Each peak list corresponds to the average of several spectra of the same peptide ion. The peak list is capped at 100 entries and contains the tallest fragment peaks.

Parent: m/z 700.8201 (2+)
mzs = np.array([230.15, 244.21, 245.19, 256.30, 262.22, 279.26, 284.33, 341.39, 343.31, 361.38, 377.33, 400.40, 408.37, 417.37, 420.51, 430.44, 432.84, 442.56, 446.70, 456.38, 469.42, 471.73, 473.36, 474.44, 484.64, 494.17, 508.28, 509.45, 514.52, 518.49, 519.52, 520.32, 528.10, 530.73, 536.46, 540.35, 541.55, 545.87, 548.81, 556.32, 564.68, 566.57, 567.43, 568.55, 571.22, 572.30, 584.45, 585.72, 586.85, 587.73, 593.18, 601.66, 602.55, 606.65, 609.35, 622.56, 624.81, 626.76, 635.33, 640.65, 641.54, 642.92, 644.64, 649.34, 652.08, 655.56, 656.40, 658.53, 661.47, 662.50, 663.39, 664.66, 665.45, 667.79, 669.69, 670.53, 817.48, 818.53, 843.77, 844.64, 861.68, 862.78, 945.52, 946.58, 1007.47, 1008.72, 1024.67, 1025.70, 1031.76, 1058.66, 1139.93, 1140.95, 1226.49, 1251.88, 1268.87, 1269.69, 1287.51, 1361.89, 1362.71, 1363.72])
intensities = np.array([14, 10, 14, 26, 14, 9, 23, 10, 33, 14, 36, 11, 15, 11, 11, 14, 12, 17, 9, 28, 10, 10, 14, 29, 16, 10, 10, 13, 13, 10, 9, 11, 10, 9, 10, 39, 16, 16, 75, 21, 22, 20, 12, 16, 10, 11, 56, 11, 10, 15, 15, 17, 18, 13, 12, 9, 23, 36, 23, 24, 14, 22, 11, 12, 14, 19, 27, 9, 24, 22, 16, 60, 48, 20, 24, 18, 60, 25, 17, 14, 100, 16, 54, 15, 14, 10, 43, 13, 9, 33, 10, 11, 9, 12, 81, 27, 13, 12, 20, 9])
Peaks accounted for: 262.22 [y_2 +EN], 377.33 [y_3 +D], 540.35 [y_4 +Y], 817.48 [y_6 +NY], 945.52 [y_7 +Q], 1058.66 [y_8 +L], 230.15 [b_2 +TQ], 343.31 [b_3 +I], 456.38 [b_4 +L], 584.45 [b_5 +Q], 861.68 [b_7 +NY], 1024.67 [b_8 +Y], 1268.87 [b_10 +DE], 244.21 [y_2-H2O], 245.19 [y_2-NH3], 566.57 [b_5-H2O], 818.53 [y_6 isotope], 862.78 [b_7 isotope], 946.58 [y_7 isotope], 1025.70 [b_8 isotope], 1269.69 [b_10 isotope]
First choice: TQILQNYYDEN
Reliability: high, 99%
Alternatives: none in contention
Mods: none | Matched intensity: 36% | Backbone bonds with an ion: 8 of 10 | Residues whose order the peaks leave open: T1-Q2, N6-Y7

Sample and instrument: The biological material was derived from Arabidopsis thaliana. Which fragmentation method? CID. Fragment m/z values are accurate only to about 0.5.